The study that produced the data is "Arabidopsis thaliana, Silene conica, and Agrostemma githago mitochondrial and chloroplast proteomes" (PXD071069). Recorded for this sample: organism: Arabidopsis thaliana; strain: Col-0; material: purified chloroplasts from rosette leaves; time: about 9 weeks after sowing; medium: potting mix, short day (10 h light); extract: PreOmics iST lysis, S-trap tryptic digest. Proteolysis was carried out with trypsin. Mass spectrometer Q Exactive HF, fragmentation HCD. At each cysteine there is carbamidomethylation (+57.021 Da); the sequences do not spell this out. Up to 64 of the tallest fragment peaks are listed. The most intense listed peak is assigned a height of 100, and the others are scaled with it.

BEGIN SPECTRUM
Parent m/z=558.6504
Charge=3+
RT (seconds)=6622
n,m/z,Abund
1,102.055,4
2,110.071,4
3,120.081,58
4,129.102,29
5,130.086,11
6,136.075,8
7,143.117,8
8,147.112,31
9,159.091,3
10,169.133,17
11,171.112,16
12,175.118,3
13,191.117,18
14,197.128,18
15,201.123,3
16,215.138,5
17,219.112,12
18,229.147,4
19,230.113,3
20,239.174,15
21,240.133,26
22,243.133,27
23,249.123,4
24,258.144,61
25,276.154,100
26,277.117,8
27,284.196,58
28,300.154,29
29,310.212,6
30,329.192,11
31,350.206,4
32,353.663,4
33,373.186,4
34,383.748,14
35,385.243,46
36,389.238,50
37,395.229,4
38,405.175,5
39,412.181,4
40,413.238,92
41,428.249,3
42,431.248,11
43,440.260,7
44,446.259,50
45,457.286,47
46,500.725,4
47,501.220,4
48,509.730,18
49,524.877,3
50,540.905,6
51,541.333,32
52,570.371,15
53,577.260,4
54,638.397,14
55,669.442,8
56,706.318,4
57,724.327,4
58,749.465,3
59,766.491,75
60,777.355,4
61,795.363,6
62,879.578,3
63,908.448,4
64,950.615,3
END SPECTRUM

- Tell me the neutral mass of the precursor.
  Applying (m/z − 1.00728) × 3 yields 1672.929 Da.

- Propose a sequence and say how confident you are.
  FAFEQTAIPVIPGRK 99%

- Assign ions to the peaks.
  Imm-E at 102.055, Imm-F at 120.081, y1-H2O at 129.102, y1-NH3 at 130.086, y1 at 147.112, a2 at 191.117, b2 at 219.112, y4²⁺ at 229.147, internal-IPV at 310.212, y7²⁺ at 383.748, internal-FEQ at 405.175, y4-NH3 at 440.260, y4 at 457.286, y5 at 570.371, y6 at 669.442, b6-H2O at 706.318, b6 at 724.327, y7-NH3 at 749.465, y7 at 766.491, b7-H2O at 777.355, b7 at 795.363, y8 at 879.578, b8 at 908.448, y9 at 950.615

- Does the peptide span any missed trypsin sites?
  Missed cleavages: 1; C-terminal to R14.

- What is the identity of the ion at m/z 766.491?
  m/z 766.491 is identified as y7, representing the last 7 residues (PVIPGRK), charge 1+.

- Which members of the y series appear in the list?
  y1, y4, y5, y6, y7, y8 and y9.

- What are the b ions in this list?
  b2, b6, b7 and b8.